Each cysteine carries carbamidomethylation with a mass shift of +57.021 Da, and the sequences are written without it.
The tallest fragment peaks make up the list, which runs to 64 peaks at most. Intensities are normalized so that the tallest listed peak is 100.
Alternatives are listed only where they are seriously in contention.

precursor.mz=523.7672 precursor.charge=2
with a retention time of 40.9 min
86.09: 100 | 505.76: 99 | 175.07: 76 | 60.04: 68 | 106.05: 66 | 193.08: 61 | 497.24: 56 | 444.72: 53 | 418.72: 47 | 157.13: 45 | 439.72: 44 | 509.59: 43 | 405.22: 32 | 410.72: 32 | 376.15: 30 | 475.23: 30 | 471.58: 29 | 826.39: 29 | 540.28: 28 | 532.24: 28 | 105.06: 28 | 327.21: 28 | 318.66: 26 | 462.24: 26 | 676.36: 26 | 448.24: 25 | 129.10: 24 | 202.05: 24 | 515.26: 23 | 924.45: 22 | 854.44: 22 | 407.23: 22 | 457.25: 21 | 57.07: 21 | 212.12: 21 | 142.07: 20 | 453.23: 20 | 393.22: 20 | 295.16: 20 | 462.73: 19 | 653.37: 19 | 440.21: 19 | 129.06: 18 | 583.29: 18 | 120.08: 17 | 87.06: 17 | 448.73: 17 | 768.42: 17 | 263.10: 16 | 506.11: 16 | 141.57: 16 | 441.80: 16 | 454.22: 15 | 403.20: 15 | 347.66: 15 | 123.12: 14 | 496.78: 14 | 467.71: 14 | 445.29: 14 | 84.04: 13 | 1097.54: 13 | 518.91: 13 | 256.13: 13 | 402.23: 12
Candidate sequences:
1. ALAHFLNSSS | 99%
Explained intensity: 39%; Bond coverage: 5 of 9; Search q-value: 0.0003
Fragment ions:
  86.09 L/I immonium
  175.07 y2-H2O
  60.04 S immonium
  106.05 y1
  193.08 y2
  418.72 b8-H2O++
  157.13 a2
  376.15 y4-H2O
  540.28 b5
  462.24 b9-H2O++
  515.26 precursor-NH3++
  924.45 b9-NH3
  854.44 b8
  393.22 b4
  462.73 b9-NH3++
  653.37 b6
  120.08 F immonium
  87.06 N immonium

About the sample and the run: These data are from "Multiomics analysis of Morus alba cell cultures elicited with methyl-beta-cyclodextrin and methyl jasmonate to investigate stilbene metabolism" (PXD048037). The origin of the sample is Morus alba. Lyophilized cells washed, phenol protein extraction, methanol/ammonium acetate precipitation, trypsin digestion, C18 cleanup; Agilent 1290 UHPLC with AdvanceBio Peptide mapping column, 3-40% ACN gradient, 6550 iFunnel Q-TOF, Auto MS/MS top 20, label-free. Proteins were proteolysed with trypsin. Measured on 6550 iFunnel Q-TOF LC/MS (CID).